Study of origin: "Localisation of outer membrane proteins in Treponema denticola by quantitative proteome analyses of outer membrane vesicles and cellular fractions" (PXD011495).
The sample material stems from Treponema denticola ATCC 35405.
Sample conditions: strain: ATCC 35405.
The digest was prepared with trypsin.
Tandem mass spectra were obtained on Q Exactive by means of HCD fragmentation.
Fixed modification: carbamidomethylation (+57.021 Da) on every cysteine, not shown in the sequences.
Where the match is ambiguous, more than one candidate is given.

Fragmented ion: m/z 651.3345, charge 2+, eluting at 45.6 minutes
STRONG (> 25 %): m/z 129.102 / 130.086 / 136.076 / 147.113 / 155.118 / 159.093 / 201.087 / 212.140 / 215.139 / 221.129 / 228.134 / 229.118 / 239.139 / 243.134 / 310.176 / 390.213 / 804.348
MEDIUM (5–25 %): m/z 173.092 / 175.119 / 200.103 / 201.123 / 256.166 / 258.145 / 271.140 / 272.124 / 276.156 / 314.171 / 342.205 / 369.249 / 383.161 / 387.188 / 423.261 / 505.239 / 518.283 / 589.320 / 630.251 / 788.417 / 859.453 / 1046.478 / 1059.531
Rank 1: LEAEAAQALEEK - very high, 99%
Elemental formula: C55H92N14O22
Calculated monoisotopic mass: 1300.6511 Da
Mass error: +2.6 ppm
Share of listed intensity explained: 50%
Bond coverage: 8 of 11
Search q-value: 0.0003
Protein's organism: Treponema denticola
Observed mass: 1300.654 Da
Residues whose order the peaks leave open: L1-E2, A6-Q7, L9-E10
Fragment matches:
129.102 y1-18
130.086 y1-17
147.113 y1
215.139 a2
243.134 b2
258.145 y2-18
271.140 int(AAQ)
272.124 int(AEA)
276.156 y2
314.171 b3
387.188 y3-18
518.283 y4
589.320 y5
788.417 y7
859.453 y8
1059.531 y10